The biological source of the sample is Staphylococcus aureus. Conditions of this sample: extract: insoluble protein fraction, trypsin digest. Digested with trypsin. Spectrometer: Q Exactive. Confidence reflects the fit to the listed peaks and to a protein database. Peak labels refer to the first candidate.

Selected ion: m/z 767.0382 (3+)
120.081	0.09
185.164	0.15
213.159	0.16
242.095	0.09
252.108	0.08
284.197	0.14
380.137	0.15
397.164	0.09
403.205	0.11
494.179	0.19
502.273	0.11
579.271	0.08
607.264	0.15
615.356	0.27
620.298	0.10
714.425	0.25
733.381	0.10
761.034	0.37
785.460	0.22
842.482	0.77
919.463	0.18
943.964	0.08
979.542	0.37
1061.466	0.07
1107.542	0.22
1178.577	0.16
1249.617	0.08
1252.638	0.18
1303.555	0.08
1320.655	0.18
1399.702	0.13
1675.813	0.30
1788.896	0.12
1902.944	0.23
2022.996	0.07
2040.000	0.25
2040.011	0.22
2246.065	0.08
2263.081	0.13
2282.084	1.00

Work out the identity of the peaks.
{"403.205": "y3 +NNR", "502.273": "y4 +V", "615.356": "y5 +L", "714.425": "y6 +V", "785.460": "y7 +A", "842.482": "y8 +G", "979.542": "y9 +H", "1252.638": "y12 +GTD", "1399.702": "y13 +F", "1675.813": "y15 +FE", "1788.896": "y16 +I", "1902.944": "y17 +N", "2040.000": "y18 +H", "397.164": "b3 +QMH", "242.095": "b2-H2O", "380.137": "b3-NH3", "494.179": "b4-NH3", "607.264": "b5-NH3", "761.034": "precursor-H2O+++", "185.164": "VL-CO internal", "213.159": "VL internal", "252.108": "HN internal", "284.197": "AVL internal", "120.081": "imm. F"}

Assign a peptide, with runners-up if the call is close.
QMHNIFEFGTDHGAVLVNNR
Conf.: firm

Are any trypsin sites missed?
No, none.

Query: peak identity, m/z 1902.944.
At m/z 1902.944 the ion is y17, which denotes the last 17 residues (NIFEFGTDHGAVLVNNR), charge 1+.